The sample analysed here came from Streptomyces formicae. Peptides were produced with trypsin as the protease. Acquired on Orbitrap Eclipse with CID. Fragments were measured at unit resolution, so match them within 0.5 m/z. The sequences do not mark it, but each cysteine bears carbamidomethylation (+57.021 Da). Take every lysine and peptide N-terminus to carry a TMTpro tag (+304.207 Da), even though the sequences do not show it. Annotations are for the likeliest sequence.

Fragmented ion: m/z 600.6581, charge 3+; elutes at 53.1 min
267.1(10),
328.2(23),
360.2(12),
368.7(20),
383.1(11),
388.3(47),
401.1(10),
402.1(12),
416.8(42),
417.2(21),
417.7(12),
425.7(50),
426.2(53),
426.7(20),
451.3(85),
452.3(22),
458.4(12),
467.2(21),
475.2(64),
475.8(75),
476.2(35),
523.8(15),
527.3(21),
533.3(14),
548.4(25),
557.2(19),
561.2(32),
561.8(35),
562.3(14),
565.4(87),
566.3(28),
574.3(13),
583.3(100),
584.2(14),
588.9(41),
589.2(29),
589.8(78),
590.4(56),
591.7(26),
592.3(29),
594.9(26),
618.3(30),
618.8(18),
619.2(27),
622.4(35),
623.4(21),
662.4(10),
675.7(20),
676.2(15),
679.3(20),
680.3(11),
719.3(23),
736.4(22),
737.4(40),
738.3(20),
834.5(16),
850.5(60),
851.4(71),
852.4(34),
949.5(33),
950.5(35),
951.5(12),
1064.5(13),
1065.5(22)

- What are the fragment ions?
  y1 +K 451.3, y2 +N 565.4, y3 +G 622.4, y4 +G 679.3, y5 +G 736.4, y5^2+ 368.7, y6 +D 851.4, y6^2+ 426.2, y7 +V 950.5, y9^2+ +TI 583.3, b4 737.4, b5 +I 850.5, b6 +V 949.5, b6^2+ 475.2, b7 +D 1064.5, b8^2+ +G 561.2, b9^2+ +G 589.8, b10^2+ +G 618.8, y2-17 548.4, y4-17 662.4, p-18^3+ 594.9, y1 13C 452.3, y2 13C 566.3, y4 13C 680.3, b4 13C 738.3, y6 13C 852.4, y7 13C 951.5

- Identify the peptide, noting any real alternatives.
  DDTTIVDGGGNK
Probability correct: 0.99

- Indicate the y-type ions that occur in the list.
  y1, y2, y3, y4, y5, y6, y7 and y9.